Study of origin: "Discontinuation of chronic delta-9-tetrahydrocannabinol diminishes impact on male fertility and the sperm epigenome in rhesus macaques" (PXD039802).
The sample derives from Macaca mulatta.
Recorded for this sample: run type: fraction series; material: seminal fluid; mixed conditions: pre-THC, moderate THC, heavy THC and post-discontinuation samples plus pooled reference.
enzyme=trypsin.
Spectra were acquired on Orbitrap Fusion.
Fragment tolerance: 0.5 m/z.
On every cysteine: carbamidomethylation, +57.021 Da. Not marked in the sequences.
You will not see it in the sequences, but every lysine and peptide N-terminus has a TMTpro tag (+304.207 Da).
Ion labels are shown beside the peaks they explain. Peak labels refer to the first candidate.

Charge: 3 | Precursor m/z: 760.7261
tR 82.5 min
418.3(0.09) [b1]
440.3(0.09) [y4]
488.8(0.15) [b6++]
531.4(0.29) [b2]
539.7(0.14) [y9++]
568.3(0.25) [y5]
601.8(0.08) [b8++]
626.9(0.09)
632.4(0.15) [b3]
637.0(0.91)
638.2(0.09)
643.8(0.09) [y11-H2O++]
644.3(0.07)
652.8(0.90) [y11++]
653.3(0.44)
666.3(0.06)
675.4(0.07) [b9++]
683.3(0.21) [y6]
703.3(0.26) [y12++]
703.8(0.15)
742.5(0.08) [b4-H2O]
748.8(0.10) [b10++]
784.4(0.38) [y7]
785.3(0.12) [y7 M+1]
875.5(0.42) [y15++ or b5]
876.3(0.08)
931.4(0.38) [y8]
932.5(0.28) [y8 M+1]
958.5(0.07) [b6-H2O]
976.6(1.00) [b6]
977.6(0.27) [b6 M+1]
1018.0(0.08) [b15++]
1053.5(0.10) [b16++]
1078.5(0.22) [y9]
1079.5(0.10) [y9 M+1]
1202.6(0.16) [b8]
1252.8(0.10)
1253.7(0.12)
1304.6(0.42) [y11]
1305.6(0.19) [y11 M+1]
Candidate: ILTQDTPEFFTDQGHAR
Chance of being right: 99%
PTMs: only the fixed ones; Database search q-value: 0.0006; Neutral mass: 2279.156 Da; Residues whose order the peaks leave open: Q4-D5, P7-E8, G14-H15